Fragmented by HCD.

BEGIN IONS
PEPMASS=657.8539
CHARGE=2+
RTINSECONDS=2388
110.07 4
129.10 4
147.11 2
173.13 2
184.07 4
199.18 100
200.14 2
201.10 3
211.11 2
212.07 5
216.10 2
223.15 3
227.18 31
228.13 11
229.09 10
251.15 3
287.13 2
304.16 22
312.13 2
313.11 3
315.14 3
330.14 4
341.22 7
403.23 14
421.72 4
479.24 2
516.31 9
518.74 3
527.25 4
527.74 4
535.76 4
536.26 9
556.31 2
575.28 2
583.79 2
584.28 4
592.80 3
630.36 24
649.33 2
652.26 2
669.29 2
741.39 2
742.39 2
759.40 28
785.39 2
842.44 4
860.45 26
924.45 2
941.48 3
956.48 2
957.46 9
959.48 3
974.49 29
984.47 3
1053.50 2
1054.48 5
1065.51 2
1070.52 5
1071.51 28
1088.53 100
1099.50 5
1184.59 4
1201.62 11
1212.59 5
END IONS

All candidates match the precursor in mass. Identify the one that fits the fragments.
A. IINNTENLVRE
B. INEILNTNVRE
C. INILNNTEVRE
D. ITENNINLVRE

Candidate A.

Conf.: almost certain
Annotated peaks:
ion	m/z
a2	199.18
int(IN-CO)	200.14
int(NN-CO)	201.10
int(NT)	216.10
b2	227.18
int(IN)	228.13
int(NN)	229.09
y2-NH3	287.13
y2	304.16
int(NNT-H2O)	312.13
int(NNT)	330.14
b3	341.22
y3	403.23
y7-H2O^2	421.72
y8-NH3^2	479.24
y4	516.31
y9-H2O^2	535.76
y9-NH3^2	536.26
b5	556.31
y10-NH3^2	592.80
y5	630.36
prec-NH3^2	649.33
y6-H2O	741.39
y6	759.40
y7-H2O	842.44
y7	860.45
y8-H2O	956.48
y8-NH3	957.46
y8	974.49
y9-H2O	1070.52
y9-NH3	1071.51
y9	1088.53
y10-NH3	1184.59
y10	1201.62